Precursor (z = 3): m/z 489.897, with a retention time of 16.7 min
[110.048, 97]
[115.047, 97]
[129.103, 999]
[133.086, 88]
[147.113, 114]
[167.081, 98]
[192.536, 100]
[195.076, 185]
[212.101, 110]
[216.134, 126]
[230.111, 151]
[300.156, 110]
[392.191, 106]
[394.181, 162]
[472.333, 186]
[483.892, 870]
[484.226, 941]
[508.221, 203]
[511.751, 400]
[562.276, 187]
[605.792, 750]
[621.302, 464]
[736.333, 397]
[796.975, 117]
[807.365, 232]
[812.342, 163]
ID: QESTSKADLNC[Carbamidomethyl]SK - 99%
Modified residues: carbamidomethylation on C11; Formula: C57H98N18O25S; Explained intensity: 82%; Protein: ORC ubiquitin ligase 1 (OBI1, Q5W0B1); Residues: 328-340; Protein's organism: Homo sapiens
Peak labels:
y1-H2O: 129.103
y1: 147.113
y2-H2O: 216.134
a2: 230.111
internal-ADL: 300.156
y3: 394.181
p-H2O+++: 483.892
p-NH3+++: 484.226
y4: 508.221
y9++: 511.751
y10++: 562.276
y11++: 605.792
y5: 621.302
y6: 736.333
y7: 807.365

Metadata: The sample derives from Homo sapiens. Conditions of this sample: strain: HEK293; material: cells; extract: anti-FLAG immunoprecipitate. Enzyme used for proteolysis: trypsin. Spectra were acquired by HCD fragmentation.